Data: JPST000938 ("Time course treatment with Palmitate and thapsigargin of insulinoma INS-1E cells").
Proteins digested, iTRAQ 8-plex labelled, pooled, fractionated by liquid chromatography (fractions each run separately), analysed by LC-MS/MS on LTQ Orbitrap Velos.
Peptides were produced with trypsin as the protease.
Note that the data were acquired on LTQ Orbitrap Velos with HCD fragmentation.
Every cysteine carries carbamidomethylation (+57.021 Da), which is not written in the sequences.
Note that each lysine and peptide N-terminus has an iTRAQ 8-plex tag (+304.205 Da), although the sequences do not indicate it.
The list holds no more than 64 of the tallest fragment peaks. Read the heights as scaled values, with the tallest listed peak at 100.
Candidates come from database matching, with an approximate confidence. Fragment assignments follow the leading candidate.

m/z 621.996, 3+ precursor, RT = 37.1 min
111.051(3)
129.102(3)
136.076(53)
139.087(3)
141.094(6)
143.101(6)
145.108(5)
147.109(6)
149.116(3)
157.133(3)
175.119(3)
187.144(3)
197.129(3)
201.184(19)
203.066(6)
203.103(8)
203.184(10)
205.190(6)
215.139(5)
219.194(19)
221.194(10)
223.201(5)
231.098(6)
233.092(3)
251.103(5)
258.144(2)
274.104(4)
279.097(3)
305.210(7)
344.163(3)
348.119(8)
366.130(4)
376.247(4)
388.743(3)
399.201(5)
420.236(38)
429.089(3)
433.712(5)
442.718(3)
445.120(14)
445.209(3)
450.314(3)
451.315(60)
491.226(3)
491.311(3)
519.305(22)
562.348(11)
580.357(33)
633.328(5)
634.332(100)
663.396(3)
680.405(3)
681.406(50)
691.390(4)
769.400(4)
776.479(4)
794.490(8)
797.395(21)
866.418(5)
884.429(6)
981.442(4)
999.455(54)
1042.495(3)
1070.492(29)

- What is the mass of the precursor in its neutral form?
  1862.966 Da, found by subtracting 1.00728 from the m/z and multiplying the difference by 3.

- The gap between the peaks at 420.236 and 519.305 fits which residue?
  The interval measures 99.069 and matches valine (V), residue mass 99.068.

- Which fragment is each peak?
  451.315,y1
580.357,y2
681.406,y3
794.490,y4
420.236,b1
519.305,b2
634.332,b3
797.395,b4
884.429,b5
999.455,b6
1070.492,b7
562.348,y2-H2O
663.396,y3-H2O
776.479,y4-H2O
388.743,y4-H2O++
866.418,b5-H2O
981.442,b6-H2O
491.311,a2
769.400,a4
1042.495,a7
187.144,internal-LT-CO
197.129,internal-LT-H2O
203.066,internal-SD
203.103,internal-TE-CO
215.139,internal-LT
231.098,internal-TE
233.092,internal-YS-H2O
251.103,internal-YS
274.104,internal-SDA
279.097,internal-DY
348.119,internal-DYS-H2O
366.130,internal-DYS
136.076,imm(Y)
305.210,tag ion

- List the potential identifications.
  DVDYSDALTEK (0.99)

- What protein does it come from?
  SWI/SNF-related matrix-associated actin-dependent regulator of chromatin a2 (Smarca2, Q6DUH4, Rattus norvegicus), residues 1320 to 1330; it is shared, with other genes numbering 1.